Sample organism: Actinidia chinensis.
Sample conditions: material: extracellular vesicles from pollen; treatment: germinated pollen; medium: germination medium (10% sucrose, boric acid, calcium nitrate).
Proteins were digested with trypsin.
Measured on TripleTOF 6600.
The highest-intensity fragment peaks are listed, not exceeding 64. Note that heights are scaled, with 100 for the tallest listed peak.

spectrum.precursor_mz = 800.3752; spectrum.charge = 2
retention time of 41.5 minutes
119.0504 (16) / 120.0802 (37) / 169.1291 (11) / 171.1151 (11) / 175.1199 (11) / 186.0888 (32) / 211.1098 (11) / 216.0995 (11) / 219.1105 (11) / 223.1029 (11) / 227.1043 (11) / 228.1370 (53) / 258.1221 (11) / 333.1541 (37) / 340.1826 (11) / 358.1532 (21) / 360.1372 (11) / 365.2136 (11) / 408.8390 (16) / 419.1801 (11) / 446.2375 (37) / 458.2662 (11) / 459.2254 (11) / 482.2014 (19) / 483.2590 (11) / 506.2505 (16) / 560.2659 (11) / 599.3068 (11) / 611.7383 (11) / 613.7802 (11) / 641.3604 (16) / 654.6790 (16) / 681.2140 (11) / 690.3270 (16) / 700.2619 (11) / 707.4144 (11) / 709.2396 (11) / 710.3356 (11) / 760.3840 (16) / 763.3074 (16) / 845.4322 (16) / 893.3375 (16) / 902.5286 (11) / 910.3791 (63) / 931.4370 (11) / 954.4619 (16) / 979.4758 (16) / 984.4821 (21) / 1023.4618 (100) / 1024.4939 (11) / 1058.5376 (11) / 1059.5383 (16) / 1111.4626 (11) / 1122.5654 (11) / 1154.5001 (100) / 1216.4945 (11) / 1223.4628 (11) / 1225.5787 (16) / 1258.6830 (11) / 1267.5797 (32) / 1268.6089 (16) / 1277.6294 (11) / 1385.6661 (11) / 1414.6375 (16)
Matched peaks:
| m/z | ion |
|---|---|
| 120.0802 | Imm-F |
| 175.1199 | y1 |
| 186.0888 | b2 |
| 219.1105 | AF internal |
| 333.1541 | b3 |
| 446.2375 | b4 |
| 763.3074 | y6 |
| 893.3375 | y7-NH3 |
| 910.3791 | y7 |
| 1023.4618 | y8 |
| 1154.5001 | y9 |
| 1267.5797 | y10 |
| 1414.6375 | y11 |
First choice: NAFLMLFNC[Carbamidomethyl]AQDR
Posterior probability: 99%
Competing matches: none close
PTMs: carbamidomethylation on C9 | Mass error: +1.5 ppm | Bonds covered: 7 of 12 | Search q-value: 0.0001 | From protein: Coatomer subunit beta (CEY00_Acc22391, A0A2R6Q2D2) | Position in protein: 190-202 | Taxon: Actinidia chinensis | Observed mass: 1598.736 Da